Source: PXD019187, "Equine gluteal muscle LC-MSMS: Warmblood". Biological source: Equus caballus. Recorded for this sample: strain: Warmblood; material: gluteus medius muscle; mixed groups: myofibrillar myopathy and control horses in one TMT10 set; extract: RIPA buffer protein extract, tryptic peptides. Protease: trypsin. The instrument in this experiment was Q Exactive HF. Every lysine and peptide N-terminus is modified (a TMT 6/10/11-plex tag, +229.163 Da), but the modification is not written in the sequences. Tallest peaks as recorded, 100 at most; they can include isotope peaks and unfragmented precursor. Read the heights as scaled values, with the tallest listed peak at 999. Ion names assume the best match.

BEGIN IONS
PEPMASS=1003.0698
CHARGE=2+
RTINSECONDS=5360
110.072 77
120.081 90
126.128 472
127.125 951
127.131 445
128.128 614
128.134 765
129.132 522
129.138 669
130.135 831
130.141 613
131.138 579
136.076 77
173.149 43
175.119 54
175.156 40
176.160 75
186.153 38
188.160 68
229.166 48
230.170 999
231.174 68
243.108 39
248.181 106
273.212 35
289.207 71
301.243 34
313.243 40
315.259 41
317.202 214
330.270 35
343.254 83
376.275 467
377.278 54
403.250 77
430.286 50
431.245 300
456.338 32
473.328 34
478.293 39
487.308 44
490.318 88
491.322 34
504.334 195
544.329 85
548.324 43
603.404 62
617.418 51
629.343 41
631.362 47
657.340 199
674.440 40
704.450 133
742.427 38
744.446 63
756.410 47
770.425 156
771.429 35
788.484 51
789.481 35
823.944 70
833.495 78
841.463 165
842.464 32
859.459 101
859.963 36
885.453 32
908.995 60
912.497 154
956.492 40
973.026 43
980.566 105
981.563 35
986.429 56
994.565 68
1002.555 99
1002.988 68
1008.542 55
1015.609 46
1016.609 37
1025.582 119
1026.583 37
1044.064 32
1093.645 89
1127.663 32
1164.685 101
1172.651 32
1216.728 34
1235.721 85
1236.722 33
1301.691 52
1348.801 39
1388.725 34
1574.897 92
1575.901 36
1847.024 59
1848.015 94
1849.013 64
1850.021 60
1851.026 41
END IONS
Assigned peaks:
  376.275 y1+
  504.334 y2+
  617.418 y3+
  704.450 y4+
  833.495 y5+
  980.566 y6+
  1093.645 y7+
  1164.685 y8+
  1235.721 y9+
  1348.801 y10+
  1574.897 y12+
  317.202 b1+
  431.245 b2+
  657.340 b4+
  770.425 b5+
  841.463 b6+
  912.497 b7+
  1025.582 b8+
  1172.651 b9+
  1301.691 b10+
  1388.725 b11+
  487.308 y2-NH3+
  289.207 a1+
  403.250 a2+
  629.343 a4+
  742.427 a5+
  994.565 precursor-NH3++
  120.081 imm. F
  230.170 cleaved tag
  126.128 reporter ion
  127.125 reporter ion
  127.131 reporter ion
  128.128 reporter ion
  128.134 reporter ion
  129.132 reporter ion
  129.138 reporter ion
  130.135 reporter ion
  130.141 reporter ion
  131.138 reporter ion
  231.174 cleaved tag 13C
  377.278 y1+ 13C
  771.429 b5+ 13C
  842.464 b6+ 13C
  981.563 y6+ 13C
  1026.583 b8+ 13C
  1236.722 y9+ 13C
  1575.901 y12+ 13C
Call: SNPELAALFESIQK
Probability correct: 50%
Runners-up: SNPELAAIFESIQK, probability 50%